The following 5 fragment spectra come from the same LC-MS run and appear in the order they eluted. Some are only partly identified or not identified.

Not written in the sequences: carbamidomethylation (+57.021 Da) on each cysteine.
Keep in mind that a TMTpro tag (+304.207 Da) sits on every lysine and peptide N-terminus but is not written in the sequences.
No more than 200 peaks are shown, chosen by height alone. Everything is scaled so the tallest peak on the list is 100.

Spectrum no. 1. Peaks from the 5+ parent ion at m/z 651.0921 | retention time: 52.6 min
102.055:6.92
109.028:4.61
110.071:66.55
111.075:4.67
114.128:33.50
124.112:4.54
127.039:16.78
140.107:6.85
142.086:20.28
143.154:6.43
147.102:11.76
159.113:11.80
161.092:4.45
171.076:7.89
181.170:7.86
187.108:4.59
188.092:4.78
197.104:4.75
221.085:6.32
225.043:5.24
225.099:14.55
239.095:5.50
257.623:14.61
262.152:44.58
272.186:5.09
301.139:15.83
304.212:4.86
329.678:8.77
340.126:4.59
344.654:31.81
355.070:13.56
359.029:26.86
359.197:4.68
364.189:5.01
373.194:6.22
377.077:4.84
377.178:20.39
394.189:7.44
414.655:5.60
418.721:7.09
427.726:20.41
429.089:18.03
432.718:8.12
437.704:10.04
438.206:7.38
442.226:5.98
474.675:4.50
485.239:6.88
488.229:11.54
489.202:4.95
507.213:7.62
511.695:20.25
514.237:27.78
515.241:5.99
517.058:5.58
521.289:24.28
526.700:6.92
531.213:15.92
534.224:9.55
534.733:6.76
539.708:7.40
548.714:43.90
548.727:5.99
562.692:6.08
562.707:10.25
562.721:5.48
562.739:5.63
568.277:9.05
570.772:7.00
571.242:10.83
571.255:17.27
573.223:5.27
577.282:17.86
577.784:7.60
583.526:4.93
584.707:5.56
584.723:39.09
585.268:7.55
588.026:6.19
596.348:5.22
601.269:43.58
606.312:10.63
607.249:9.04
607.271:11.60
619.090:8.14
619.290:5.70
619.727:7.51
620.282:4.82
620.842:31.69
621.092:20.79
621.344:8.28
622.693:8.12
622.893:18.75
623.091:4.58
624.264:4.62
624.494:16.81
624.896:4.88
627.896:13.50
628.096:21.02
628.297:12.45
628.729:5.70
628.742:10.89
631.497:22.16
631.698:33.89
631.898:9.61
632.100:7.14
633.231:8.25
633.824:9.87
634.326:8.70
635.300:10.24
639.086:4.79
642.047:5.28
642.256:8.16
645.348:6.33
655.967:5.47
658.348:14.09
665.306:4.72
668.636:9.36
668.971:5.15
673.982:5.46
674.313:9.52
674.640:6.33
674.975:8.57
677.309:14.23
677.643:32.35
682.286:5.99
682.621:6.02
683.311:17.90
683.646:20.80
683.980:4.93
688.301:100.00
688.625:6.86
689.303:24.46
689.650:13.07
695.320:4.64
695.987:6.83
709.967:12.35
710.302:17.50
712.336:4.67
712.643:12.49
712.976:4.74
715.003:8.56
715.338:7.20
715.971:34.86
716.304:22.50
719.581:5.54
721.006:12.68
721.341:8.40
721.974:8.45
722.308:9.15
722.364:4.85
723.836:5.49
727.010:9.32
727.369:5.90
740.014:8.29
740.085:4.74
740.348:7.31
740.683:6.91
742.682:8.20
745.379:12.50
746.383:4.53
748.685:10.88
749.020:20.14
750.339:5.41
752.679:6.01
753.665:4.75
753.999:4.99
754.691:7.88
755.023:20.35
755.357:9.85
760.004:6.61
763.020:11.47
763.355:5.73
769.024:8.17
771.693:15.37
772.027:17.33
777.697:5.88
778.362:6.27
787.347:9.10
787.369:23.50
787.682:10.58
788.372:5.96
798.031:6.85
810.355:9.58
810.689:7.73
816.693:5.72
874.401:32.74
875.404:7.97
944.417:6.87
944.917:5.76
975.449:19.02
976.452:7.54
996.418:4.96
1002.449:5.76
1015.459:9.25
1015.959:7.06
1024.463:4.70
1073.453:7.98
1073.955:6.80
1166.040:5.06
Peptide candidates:
1) SEHSHSTT[+79.9663]LPRDY[+79.9663]STLTSVSSHDSR, probability 40%
2) SEHSHST[+79.9663]TLPRDY[+79.9663]STLTSVSSHDSR, probability 35%
3) SEHSHS[+79.9663]TTLPRDY[+79.9663]STLTSVSSHDSR, probability 10%
4) none of these, probability 15%
Same sequence; the site is what is uncertain.
Fragment annotation for the first candidate:
262.152 → y2
377.178 → y3
514.237 → y4
257.623 → y4(2+)
601.269 → y5
301.139 → y5(2+)
688.301 → y6
344.654 → y6(2+)
787.369 → y7
394.189 → y7(2+)
874.401 → y8
437.704 → y8(2+)
975.449 → y9
488.229 → y9(2+)
944.417 → y16(2+)
521.289 → b2
658.348 → b3
329.678 → b3(2+)
745.379 → b4
373.194 → b4(2+)
485.239 → b6(2+)
721.974 → b15(3+)
727.369 → b4-18
364.189 → b4-18(2+)
432.718 → b5-18(2+)
577.282 → b8-98(2+)
633.824 → b9-98(2+)
1073.453 → b15-18(2+)
631.497 → precursor-98(5+)
340.126 → SHD internal
102.055 → E immonium
110.071 → H immonium
111.075 → H immonium isotope
438.206 → y8(2+) isotope
515.241 → y4 isotope
577.784 → b8-98(2+) isotope
631.698 → precursor-98(5+) isotope
631.898 → precursor-98(5+) 2nd isotope
632.100 → precursor-98(5+) 3rd isotope
634.326 → b9-98(2+) isotope
689.303 → y6 isotope
722.308 → b15(3+) isotope
746.383 → b4 isotope
788.372 → y7 isotope
875.404 → y8 isotope
944.917 → y16(2+) isotope
976.452 → y9 isotope
1073.955 → b15-18(2+) isotope

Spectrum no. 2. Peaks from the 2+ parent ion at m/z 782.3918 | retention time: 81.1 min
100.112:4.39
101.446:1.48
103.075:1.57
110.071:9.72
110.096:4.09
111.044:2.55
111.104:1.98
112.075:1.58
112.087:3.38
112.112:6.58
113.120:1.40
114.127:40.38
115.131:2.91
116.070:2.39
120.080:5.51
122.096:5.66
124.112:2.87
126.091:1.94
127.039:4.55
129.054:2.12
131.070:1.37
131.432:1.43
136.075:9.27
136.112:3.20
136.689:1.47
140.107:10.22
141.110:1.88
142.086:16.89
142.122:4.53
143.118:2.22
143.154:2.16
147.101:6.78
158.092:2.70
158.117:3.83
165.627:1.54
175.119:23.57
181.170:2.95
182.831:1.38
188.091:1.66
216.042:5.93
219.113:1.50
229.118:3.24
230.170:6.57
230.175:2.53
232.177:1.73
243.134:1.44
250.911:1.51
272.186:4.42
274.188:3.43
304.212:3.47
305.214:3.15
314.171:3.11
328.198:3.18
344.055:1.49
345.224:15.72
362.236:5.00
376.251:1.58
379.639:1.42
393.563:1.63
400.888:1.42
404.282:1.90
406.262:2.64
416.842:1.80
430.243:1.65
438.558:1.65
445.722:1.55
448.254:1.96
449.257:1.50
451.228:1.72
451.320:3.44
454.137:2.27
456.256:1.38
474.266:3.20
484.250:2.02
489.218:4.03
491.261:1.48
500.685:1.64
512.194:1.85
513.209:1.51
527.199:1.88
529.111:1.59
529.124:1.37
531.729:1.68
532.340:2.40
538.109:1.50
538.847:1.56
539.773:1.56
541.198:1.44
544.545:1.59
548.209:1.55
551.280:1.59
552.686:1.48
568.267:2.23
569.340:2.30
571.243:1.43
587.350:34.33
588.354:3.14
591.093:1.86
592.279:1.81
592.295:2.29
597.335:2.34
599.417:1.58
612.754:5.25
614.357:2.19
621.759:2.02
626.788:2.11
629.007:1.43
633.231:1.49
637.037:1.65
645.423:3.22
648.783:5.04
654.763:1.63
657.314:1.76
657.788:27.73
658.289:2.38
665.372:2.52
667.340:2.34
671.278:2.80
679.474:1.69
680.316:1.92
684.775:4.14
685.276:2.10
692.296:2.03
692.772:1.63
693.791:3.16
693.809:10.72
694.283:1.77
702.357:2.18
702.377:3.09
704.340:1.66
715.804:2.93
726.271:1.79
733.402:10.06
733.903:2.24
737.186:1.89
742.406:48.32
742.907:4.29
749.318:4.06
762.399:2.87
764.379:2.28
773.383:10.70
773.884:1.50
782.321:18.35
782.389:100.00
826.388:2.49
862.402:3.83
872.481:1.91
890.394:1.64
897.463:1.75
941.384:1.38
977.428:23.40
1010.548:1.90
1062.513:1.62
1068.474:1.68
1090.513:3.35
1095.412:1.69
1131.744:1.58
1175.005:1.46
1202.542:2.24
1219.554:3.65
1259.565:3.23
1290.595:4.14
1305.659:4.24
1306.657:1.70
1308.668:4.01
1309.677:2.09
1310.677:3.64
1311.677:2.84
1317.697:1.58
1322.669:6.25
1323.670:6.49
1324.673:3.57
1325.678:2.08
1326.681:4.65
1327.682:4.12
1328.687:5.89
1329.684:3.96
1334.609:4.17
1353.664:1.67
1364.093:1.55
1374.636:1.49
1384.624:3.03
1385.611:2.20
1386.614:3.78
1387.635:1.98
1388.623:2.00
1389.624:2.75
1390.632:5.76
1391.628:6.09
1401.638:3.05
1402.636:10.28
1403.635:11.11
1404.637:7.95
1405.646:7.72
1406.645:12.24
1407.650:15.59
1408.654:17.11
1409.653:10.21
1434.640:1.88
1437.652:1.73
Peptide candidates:
1) GSY[+79.9663]GLDLEAVR, probability 99%
Fragment annotation:
175.119 → y1
274.188 → y2
345.224 → y3
474.266 → y4
587.350 → y5
702.377 → y6
872.481 → y8
1202.542 → y10
362.236 → b1
692.296 → b3
749.318 → b4
862.402 → b5
977.428 → b6
1090.513 → b7
1219.554 → b8
1290.595 → b9
158.092 → y1-17
328.198 → y3-17
456.256 → y4-18
569.340 → y5-18
1062.513 → a7
733.402 → precursor-98(2+)
773.383 → precursor-18(2+)
782.389 → precursor(2+)
314.171 → LEA internal
112.087 → R-17 immonium
136.075 → Y immonium
216.042 → Y(ph) immonium
305.214 → tag ion
588.354 → y5 isotope
733.903 → precursor-98(2+) isotope
773.884 → precursor-18(2+) isotope

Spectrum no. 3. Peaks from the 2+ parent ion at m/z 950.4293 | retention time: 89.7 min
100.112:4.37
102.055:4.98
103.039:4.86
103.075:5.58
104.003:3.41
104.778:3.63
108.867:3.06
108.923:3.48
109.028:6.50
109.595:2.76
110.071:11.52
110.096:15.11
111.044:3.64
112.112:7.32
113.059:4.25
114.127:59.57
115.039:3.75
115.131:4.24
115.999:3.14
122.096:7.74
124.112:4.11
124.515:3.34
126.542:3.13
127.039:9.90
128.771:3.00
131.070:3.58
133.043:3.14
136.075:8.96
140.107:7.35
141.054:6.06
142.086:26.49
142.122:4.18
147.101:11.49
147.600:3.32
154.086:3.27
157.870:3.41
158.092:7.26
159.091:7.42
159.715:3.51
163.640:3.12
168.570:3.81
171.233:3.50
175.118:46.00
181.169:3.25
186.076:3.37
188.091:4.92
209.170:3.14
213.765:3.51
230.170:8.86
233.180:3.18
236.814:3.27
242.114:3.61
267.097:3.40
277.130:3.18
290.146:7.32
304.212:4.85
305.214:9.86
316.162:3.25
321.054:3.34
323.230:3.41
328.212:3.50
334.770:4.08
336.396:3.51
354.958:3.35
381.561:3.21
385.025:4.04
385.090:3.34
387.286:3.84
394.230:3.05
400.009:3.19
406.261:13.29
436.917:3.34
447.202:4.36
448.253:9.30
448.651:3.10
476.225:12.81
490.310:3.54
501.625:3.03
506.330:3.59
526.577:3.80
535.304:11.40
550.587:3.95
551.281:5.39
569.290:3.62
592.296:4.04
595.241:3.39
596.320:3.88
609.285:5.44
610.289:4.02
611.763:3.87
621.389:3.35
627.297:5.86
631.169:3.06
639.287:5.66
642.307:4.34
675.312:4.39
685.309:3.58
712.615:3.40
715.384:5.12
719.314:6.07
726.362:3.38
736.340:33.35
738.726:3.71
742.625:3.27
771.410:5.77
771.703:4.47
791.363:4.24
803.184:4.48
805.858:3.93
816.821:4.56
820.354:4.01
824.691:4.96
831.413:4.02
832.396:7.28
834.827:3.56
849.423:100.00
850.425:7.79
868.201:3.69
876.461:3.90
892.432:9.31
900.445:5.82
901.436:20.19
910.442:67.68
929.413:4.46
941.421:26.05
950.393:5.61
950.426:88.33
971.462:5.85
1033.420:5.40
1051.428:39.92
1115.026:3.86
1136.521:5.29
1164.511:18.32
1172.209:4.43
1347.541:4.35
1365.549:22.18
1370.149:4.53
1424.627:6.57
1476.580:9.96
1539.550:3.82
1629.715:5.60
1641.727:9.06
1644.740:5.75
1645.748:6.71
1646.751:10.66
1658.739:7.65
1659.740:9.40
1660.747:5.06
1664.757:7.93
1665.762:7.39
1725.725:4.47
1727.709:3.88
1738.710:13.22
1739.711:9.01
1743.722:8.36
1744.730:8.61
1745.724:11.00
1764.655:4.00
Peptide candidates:
1) TEGTY[+79.9663]DLPYWDR, probability 99%
Fragment annotation:
175.118 → y1
290.146 → y2
476.225 → y3
639.287 → y4
736.340 → y5
849.423 → y6
1365.549 → y10
406.261 → b1
535.304 → b2
1051.428 → b6
1164.511 → b7
1424.627 → b9
1725.725 → b11
158.092 → y1-17
719.314 → y5-17
831.413 → y6-18
832.396 → y6-17
595.241 → y8-18(2+)
1347.541 → y10-18
1476.580 → y11-18
1033.420 → b6-18
1136.521 → a7
901.436 → precursor-98(2+)
941.421 → precursor-18(2+)
950.426 → precursor(2+)
447.202 → PYW internal
102.055 → E immonium
136.075 → Y immonium
159.091 → W immonium
305.214 → tag ion
850.425 → y6 isotope

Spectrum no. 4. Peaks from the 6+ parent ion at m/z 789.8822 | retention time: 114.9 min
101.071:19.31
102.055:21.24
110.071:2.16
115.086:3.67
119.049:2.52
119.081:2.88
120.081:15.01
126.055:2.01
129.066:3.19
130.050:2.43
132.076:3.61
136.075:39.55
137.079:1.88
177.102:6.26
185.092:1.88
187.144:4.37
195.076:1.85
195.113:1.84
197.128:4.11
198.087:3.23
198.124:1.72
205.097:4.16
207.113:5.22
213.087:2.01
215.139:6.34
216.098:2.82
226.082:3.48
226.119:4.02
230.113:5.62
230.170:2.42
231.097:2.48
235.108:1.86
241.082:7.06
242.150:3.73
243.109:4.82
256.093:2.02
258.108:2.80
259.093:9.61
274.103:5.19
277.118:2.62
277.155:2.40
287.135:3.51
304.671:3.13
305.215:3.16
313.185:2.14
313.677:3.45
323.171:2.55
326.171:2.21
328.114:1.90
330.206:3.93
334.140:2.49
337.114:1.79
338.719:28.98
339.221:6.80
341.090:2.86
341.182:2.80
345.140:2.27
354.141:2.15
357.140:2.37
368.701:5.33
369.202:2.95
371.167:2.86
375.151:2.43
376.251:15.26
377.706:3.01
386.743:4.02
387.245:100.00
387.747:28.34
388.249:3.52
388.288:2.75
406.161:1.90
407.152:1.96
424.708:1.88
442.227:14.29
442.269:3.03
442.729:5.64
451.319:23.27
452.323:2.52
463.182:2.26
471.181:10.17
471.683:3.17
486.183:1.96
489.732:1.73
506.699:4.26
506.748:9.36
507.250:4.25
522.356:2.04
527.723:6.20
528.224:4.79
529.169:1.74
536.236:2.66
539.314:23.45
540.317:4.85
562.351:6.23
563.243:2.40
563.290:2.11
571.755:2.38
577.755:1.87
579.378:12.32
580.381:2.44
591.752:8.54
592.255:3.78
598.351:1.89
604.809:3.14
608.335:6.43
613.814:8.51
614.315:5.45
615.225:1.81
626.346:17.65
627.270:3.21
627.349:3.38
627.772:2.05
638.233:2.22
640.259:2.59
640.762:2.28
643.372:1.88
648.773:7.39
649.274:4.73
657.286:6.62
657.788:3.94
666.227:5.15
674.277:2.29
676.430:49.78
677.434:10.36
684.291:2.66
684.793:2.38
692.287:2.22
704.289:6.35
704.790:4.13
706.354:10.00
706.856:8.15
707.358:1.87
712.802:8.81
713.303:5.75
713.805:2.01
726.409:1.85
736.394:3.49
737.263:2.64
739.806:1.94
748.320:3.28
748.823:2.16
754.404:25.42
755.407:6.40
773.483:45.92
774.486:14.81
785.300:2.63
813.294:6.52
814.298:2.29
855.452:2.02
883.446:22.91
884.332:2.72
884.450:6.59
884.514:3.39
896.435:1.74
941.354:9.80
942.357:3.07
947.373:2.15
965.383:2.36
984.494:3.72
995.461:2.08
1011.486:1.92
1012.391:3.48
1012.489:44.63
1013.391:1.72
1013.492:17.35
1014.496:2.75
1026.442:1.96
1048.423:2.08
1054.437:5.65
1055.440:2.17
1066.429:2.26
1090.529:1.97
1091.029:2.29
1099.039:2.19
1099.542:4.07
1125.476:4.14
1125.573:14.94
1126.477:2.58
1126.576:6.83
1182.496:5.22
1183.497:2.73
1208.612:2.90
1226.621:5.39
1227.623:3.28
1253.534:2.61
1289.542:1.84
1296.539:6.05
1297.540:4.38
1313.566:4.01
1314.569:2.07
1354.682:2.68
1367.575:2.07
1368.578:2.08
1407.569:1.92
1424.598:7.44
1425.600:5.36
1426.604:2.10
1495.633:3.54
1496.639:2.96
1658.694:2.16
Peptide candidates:
1) AYSQEEITQGFEETGDTLYAPY[+79.9663]STHFQLQNQPPQK, probability 45%
2) AYSQEEITQGFEETGDTLY[+79.9663]APYSTHFQLQNQPPQK, probability 40%
3) none of these, probability 15%
Same sequence; the site is what is uncertain.
Fragment annotation for the first candidate:
451.319 → y1
579.378 → y2
676.430 → y3
338.719 → y3(2+)
773.483 → y4
387.245 → y4(2+)
1099.039 → y15(2+)
376.251 → b1
539.314 → b2
626.346 → b3
754.404 → b4
883.446 → b5
1012.489 → b6
1125.573 → b7
1226.621 → b8
1354.682 → b9
562.351 → y2-17
330.206 → y3-17(2+)
884.514 → y5-17
1090.529 → y15-17(2+)
608.335 → b3-18
736.394 → b4-18
995.461 → b6-17
1208.612 → b8-18
598.351 → a3
726.409 → a4
855.452 → a5
984.494 → a6
177.102 → GF-28 internal
187.144 → IT-28 internal
195.113 → PP internal
197.128 → IT-18 internal
198.087 → SQ-18 internal
198.124 → QP-28 internal
205.097 → GF internal
207.113 → YA-28 internal
213.087 → ET-18 internal
215.139 → IT internal
216.098 → SQ internal
226.119 → QP internal
230.113 → TQ internal
231.097 → ET internal
235.108 → YA internal
241.082 → EE-18 internal
242.150 → QL internal
243.109 → QN internal
256.093 → TGD-18 internal
258.108 → QE internal
259.093 → EE internal
274.103 → TGD internal
277.118 → FE internal
277.155 → LY internal
287.135 → TQG internal
323.171 → QPP internal
334.140 → GFE internal
341.090 → PY[+79.9663] internal
345.140 → SQE internal
371.167 → QNQ internal
375.151 → TGDT internal
406.161 → FEE internal
463.182 → GFEE internal
529.169 → PY[+79.9663]ST internal
666.227 → PY[+79.9663]STH internal
813.294 → PY[+79.9663]STHF internal
101.071 → Q immonium
102.055 → E immonium
110.071 → H immonium
120.081 → F immonium
136.075 → Y immonium
305.215 → tag ion
137.079 → Y immonium isotope
339.221 → y3(2+) isotope
387.747 → y4(2+) isotope
388.249 → y4(2+) 2nd isotope
452.323 → y1 isotope
540.317 → b2 isotope
580.381 → y2 isotope
627.349 → b3 isotope
677.434 → y3 isotope
755.407 → b4 isotope
774.486 → y4 isotope
814.298 → PY[+79.9663]STHF internal isotope
884.450 → b5 isotope
1013.492 → b6 isotope
1014.496 → b6 2nd isotope
1091.029 → y15-17(2+) isotope
1099.542 → y15(2+) isotope
1126.576 → b7 isotope
1227.623 → b8 isotope

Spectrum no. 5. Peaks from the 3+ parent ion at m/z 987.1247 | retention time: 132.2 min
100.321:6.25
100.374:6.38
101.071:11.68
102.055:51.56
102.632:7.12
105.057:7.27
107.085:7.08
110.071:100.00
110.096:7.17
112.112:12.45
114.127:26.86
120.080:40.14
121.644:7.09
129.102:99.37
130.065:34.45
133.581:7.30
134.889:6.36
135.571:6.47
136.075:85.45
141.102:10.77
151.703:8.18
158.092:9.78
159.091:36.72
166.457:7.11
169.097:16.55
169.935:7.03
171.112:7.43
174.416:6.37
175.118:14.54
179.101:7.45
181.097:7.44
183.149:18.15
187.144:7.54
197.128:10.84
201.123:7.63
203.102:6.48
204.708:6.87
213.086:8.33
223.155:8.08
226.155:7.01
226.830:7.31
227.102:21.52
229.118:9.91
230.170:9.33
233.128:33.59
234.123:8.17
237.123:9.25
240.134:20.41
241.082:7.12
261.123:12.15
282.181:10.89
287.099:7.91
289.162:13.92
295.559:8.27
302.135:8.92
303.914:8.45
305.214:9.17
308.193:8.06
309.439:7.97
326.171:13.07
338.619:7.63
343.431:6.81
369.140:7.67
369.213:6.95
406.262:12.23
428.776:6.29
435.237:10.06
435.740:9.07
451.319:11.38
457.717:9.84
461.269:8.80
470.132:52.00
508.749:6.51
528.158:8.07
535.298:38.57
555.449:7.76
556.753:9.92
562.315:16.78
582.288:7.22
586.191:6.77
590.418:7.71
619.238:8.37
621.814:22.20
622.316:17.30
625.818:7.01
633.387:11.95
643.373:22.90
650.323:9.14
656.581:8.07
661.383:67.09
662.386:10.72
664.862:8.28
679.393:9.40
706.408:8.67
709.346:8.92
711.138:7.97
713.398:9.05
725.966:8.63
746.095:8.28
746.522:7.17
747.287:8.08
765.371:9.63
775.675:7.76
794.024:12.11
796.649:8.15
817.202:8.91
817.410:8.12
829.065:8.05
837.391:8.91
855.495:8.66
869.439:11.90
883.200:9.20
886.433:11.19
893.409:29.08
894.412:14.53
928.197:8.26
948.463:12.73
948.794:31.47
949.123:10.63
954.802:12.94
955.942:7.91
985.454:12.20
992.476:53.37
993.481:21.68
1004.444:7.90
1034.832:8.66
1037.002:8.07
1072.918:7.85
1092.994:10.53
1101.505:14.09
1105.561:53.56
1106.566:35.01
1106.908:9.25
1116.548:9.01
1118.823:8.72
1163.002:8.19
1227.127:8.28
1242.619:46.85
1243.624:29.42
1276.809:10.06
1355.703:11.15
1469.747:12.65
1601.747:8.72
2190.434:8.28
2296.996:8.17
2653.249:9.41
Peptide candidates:
1) TSS[+79.9663]VPEY[+79.9663]VYNLHLVENDFVGGR, probability 55%
2) TS[+79.9663]SVPEY[+79.9663]VYNLHLVENDFVGGR, probability 25%
3) TSS[+79.9663]VPEYVY[+79.9663]NLHLVENDFVGGR, probability 10%
4) TSSVPEY[+79.9663]VY[+79.9663]NLHLVENDFVGGR, probability 5%
Same sequence; the site is what is uncertain.
Fragment annotation for the first candidate:
175.118 → y1
289.162 → y3
535.298 → y5
650.323 → y6
893.409 → y8
992.476 → y9
1105.561 → y10
1242.619 → y11
621.814 → y11(2+)
1355.703 → y12
1469.747 → y13
406.262 → b1
985.454 → b6
158.092 → y1-17
562.315 → b3-98
661.383 → b4-98
326.171 → VPE internal
470.132 → PEY[+79.9663] internal
102.055 → E immonium
110.071 → H immonium
120.080 → F immonium
136.075 → Y immonium
305.214 → tag ion
622.316 → y11(2+) isotope
662.386 → b4-98 isotope
894.412 → y8 isotope
993.481 → y9 isotope
1106.566 → y10 isotope
1243.624 → y11 isotope

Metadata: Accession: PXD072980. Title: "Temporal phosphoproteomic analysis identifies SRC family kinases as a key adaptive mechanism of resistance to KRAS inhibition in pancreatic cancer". The sample is from Homo sapiens. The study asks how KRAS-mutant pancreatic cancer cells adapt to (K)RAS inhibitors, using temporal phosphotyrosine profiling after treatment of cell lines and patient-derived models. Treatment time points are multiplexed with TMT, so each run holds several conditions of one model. For digestion, trypsin was used. Mass spectrometer Orbitrap Exploris 480, fragmentation HCD.